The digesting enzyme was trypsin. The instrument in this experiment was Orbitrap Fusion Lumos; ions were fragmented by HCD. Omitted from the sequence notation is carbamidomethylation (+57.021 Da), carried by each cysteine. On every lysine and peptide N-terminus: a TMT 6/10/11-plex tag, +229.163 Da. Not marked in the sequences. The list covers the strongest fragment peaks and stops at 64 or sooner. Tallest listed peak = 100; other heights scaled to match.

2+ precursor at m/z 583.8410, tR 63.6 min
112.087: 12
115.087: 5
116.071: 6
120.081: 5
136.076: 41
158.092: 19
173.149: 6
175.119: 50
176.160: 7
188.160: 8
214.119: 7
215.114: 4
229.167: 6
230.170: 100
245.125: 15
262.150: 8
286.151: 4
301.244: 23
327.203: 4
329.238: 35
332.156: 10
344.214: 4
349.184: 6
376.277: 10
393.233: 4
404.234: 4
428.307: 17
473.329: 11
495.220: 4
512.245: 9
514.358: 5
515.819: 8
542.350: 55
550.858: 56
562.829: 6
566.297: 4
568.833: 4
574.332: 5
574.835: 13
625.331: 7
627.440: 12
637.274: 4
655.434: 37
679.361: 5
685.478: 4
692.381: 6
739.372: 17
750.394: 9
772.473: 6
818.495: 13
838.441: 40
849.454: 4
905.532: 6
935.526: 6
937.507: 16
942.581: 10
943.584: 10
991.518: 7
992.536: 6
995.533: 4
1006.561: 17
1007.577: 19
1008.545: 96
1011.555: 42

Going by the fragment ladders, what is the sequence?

The precursor has m/z 583.8410 and charge 2+, which gives a neutral mass of 1165.667 Da.

y series | from C-terminus | start H2O + H+ (19.018):
y1 175.119: +156.101 = R
y2 262.150: +87.031 = S
y3 349.184: +87.034 = S
y4 512.245: +163.061 = Y
y5 625.331: +113.086 = L/I
y6 739.372: +114.041 = N
y7 838.441: +99.069 = V
From the end of the y ladder to the whole peptide (MH+): 328.23 = V with the terminal +229.16

The b ions, taken from the N-terminus, build up from a proton (1.007):
b1 329.238: +328.231 = V with the terminal +229.16
b2 428.307: +99.069 = V
b3 542.350: +114.043 = N
b4 655.434: +113.084 = L/I
b5 818.495: +163.061 = Y
b6 905.532: +87.037 = S
Taking water and the last b ion from MH+ leaves 243.13 = tentatively R + S, order unknown

Matched peptide: VVNIYSSR. Calculated mass: 1165.666 Da. Caveat: nothing in these steps tells L from I.

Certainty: near certain
Assignments: imm(R-NH3) at 112.087 | imm(Y) at 136.076 | y1-NH3+ at 158.092 | y1+ at 175.119 | int. VN at 214.119 | cleaved tag at 230.170 | y2-NH3+ at 245.125 | y2+ at 262.150 | a1+ at 301.244 | int. VNI at 327.203 | b1+ at 329.238 | y3-NH3+ at 332.156 | y3+ at 349.184 | b2+ at 428.307 | y4-NH3+ at 495.220 | y4+ at 512.245 | a3+ at 514.358 | b3+ at 542.350 | p-H2O++ at 574.835 | y5+ at 625.331 | a4+ at 627.440 | b4+ at 655.434 | y6+ at 739.372 | b5+ at 818.495 | y7+ at 838.441 | b6+ at 905.532